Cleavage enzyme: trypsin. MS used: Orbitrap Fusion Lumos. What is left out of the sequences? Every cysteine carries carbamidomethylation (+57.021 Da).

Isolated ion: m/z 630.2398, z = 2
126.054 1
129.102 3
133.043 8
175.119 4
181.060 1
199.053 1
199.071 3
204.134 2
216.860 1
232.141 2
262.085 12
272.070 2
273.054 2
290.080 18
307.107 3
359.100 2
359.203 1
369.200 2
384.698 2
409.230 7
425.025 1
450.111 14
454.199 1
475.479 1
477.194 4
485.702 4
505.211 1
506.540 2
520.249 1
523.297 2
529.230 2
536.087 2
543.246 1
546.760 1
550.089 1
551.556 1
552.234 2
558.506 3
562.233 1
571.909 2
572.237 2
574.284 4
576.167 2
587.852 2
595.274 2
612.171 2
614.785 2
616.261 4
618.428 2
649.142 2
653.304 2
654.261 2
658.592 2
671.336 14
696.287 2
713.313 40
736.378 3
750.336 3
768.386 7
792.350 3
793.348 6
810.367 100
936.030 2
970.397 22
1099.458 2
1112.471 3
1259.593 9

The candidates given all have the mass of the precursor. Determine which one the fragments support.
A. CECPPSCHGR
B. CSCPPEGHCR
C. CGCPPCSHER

Best fit: A
b and y ions that find a matching peak: 11 for A, 3 for B and 2 for C.

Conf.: 0.99
Annotated peaks: 133.043 [a1] | 175.119 [y1] | 232.141 [y2] | 262.085 [a2] | 272.070 [b2-H2O] | 290.080 [b2] | 369.200 [y3] | 450.111 [b3] | 477.194 [y8-NH3²⁺] | 485.702 [y8²⁺] | 529.230 [y4] | 616.261 [y5] | 696.287 [y6-NH3] | 713.313 [y6] | 792.350 [y7-H2O] | 793.348 [y7-NH3] | 810.367 [y7] | 970.397 [y8]